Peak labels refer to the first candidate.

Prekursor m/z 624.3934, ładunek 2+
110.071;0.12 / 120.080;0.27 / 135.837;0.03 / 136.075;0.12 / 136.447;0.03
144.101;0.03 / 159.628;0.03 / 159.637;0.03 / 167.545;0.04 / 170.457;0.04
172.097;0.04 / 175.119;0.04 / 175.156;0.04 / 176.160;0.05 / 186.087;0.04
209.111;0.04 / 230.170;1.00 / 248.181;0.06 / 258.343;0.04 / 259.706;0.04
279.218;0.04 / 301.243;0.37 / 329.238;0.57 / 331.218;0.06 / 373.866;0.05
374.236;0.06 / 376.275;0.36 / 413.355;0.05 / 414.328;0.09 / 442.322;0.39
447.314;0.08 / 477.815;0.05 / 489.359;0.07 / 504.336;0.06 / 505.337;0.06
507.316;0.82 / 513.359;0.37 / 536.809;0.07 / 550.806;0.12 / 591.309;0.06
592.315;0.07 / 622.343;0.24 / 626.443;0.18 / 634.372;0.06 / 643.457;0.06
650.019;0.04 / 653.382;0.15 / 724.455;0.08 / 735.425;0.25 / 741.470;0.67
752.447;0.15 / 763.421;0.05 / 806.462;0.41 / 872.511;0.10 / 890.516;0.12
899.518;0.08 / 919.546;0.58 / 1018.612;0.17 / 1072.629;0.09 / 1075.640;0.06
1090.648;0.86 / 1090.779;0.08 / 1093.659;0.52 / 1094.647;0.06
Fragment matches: 230.170 -> cleaved tag | 301.243 -> a1 | 329.238 -> b1 | 376.275 -> y1 | 414.328 -> a2 | 442.322 -> b2 | 507.316 -> y2 | 513.359 -> b3 | 622.343 -> y3 | 626.443 -> b4 | 735.425 -> y4 | 741.470 -> b5 | 806.462 -> y5 | 872.511 -> b6 | 919.546 -> y6
Peptide: [TMT6plex]-VLALDMK[TMT6plex]
Reliability: 0.99
Alternatives: nothing close
Modifications: a TMT 6/10/11-plex tag on the N-terminus and a TMT 6/10/11-plex tag on K7
Elemental formula: C51[13C]8H104N10[15N]2O14S
Monoisotopic mass: 1246.7725 Da
Error: -0.2 ppm
Explained intensity: 58%
Backbone bonds with an ion: 6 of 6
Protein match: AB hydrolase-1 domain-containing protein (EPHX2, A0ABI7ZL20)
Organism: Felis catus
Measured neutral mass: 1246.772 Da
Order not fixed by the main ion series: none

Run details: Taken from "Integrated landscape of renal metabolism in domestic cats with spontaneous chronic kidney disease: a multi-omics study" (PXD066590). Species: Felis catus. Enzymatic digestion was performed using trypsin. Instrument for these spectra: Orbitrap Fusion Lumos.